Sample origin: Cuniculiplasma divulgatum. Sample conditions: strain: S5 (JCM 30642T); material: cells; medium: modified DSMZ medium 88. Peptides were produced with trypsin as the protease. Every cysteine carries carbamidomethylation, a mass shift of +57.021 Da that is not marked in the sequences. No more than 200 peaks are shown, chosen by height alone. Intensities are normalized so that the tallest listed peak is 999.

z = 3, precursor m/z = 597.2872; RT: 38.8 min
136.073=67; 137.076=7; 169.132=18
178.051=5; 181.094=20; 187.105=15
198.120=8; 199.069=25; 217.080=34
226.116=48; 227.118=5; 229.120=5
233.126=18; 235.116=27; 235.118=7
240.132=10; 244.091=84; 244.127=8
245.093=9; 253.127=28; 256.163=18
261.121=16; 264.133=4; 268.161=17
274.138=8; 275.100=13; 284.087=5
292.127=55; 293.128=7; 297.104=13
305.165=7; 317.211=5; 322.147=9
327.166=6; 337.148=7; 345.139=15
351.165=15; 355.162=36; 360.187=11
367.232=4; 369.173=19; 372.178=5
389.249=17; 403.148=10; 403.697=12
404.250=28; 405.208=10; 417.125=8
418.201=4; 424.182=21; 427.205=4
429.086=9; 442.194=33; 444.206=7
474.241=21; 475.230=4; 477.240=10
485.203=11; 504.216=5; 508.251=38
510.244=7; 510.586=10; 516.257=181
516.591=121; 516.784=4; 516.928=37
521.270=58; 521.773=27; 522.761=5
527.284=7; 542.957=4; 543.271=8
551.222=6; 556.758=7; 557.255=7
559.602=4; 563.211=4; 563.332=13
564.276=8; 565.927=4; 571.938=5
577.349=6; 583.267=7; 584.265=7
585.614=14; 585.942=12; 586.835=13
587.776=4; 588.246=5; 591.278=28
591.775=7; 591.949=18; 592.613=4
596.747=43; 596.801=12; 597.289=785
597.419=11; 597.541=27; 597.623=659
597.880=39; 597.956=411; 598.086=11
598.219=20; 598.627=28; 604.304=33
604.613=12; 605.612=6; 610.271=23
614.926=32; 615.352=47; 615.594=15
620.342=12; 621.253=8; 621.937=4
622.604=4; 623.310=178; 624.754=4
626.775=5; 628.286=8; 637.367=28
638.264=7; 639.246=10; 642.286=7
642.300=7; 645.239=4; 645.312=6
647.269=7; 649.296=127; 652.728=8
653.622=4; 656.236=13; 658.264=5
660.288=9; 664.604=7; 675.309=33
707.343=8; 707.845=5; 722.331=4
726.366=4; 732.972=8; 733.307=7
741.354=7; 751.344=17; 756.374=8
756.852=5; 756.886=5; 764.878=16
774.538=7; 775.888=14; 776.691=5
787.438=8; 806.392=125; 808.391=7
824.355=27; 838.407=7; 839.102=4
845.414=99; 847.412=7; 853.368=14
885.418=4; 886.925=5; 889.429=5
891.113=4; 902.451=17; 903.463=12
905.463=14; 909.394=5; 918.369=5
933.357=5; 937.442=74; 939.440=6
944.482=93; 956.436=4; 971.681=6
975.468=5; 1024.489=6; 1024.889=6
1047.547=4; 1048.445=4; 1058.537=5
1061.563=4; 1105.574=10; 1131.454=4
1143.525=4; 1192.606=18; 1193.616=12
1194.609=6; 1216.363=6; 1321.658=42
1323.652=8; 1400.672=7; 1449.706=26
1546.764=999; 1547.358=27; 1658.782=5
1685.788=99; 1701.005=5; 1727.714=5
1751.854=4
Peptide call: NEPQESISVSEADKEK, firm
Elemental formula: C73H120N20O32
Mass error: +1.1 ppm
Share of listed intensity explained: 60%
Cleavages seen: 10 of 15
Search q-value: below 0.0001
Protein match: 2-oxoacid dehydrogenase multienzyme complex, dihydrolipoyl acyltransferase (E2) component (CSP5_0254, A0A1N5SJK6)
Order not fixed by the main ion series: I7-S8, E11-D13, K14-K16
Peak identities: y14+ = 1546.764; prec+++ = 597.289; prec+++ isotope = 597.623; prec+++ 2nd isotope = 597.956; y14+++ = 516.257; y7+ = 806.392; y14+++ isotope = 516.591; b2+ = 244.091; int(PQ) = 226.116; y12+ = 1321.658; y14+++ 2nd isotope = 516.928; int(EPQ) = 355.162; int(PQES) = 442.194; y3+ = 404.250; prec-H2O+++ = 591.278; y13+ = 1449.706; y11+ = 1192.606; y14-H2O++ = 764.878; int(QES) = 345.139; y8+ = 905.463; y11+ isotope = 1193.616; y7++ = 403.697; y6++ = 360.187; y10+ = 1105.574; int(SEAD) = 403.148; b2+ isotope = 245.093; int(DK) = 244.127; int(SVS) = 274.138; y15++ = 838.407; int(EADK) = 444.206; y11+ 2nd isotope = 1194.609; int(PQ) isotope = 227.118; y9-NH3+ = 975.468; y15-NH3+ = 1658.782